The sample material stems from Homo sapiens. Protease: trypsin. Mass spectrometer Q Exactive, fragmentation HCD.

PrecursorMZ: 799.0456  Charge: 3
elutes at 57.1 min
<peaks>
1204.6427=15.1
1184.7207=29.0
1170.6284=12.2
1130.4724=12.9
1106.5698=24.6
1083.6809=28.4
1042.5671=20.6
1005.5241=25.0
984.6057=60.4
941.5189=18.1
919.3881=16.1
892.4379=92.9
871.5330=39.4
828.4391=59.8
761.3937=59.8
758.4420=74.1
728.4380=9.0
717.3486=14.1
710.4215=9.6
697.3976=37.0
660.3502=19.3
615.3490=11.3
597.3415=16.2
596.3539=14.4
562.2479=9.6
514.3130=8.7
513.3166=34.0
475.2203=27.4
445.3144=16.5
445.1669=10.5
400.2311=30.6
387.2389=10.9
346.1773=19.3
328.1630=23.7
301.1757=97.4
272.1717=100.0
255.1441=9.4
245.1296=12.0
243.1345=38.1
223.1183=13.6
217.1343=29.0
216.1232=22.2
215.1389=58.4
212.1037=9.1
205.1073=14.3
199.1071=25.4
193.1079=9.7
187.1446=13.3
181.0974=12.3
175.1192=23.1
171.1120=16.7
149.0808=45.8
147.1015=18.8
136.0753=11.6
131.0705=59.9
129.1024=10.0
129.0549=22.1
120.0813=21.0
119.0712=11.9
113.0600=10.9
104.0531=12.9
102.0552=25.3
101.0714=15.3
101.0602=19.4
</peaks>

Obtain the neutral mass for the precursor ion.
The expression (m/z − 1.00728) × 3 evaluates to 2394.115 Da.

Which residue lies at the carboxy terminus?
Arginine, written R.

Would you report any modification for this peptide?
Yes, it bears oxidation on M16.

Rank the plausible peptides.
LEPTFESNNEQTIMTM(+15.99)LQPR (99%)

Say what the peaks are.
101.07 imm Q, 102.06 imm E, 104.05 imm M, 120.08 imm F, 175.12 y1, 215.14 a2, 243.13 b2, 255.14 y2-NH3, 272.17 y2, 328.16 PTF-H2O internal, 346.18 PTF internal, 400.23 y3, 445.17 ESNN internal, 475.22 EPTF internal, 513.32 y4, 562.25 PTFES internal, 596.35 y5-CH4SO, 660.35 y5, 697.40 y6-CH4SO, 717.35 b6, 761.39 y6, 828.44 y7-CH4SO, 892.44 y7, 941.52 y8-CH4SO, 1005.52 y8, 1042.57 y9-CH4SO, 1106.57 y9, 1170.63 y10-CH4SO

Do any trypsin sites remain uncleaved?
Zero.

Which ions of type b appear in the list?
b2 and b6.

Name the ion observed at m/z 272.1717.
The m/z 272.1717 peak is y2, meaning the last 2 residues (PR), charge 1+.

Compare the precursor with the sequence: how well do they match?
With a calculated m/z of 799.0471, the error comes to -1.9 ppm.